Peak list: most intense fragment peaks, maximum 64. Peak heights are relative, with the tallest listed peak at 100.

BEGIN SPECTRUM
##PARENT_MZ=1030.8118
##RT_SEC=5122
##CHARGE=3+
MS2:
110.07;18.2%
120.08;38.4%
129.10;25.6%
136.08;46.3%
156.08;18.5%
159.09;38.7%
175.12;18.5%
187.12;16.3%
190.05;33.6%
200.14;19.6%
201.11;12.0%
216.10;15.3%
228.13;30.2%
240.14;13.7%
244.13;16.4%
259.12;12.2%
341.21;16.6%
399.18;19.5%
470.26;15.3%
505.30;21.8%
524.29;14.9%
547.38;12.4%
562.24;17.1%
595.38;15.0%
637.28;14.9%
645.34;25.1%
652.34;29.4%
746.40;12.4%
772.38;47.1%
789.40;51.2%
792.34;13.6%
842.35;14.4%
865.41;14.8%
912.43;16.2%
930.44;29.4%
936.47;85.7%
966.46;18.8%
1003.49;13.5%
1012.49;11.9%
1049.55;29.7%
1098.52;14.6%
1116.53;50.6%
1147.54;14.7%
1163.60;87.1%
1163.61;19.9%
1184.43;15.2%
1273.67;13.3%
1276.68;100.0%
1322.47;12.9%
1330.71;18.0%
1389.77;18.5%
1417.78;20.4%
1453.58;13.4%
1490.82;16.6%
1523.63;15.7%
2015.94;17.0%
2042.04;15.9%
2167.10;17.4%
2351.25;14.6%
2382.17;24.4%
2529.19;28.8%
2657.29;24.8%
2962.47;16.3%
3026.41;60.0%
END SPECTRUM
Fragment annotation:
1276.68	y10
1163.60	y9
936.47	y7
789.40	y6
772.38	y6-NH3
136.08	imm Y
120.08	imm F
190.05	b1
228.13	internal IN
1049.55	y8
652.34	y5
2529.19	y21
2657.29	y22
2382.17	y20
175.12	y1
1389.77	y11
110.07	imm H
2167.10	y18
1490.82	y12
244.13	internal DK
216.10	internal SQ
1184.43	b9
524.29	y4
842.35	b14-H2O^2+
1453.58	b12-H2O
Best candidate: [Acetyl]-M[Oxidation]EDKM[Oxidation]SQMESSIETIINIFHQYSVR (likely, 70%); [Acetyl]-M[Oxidation]EDKMSQM[Oxidation]ESSIETIINIFHQYSVR (unlikely, 20%); [Acetyl]-MEDKM[Oxidation]SQM[Oxidation]ESSIETIINIFHQYSVR (unlikely, 5%)
The site of the modification is ambiguous.

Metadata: Digestion protease: trypsin.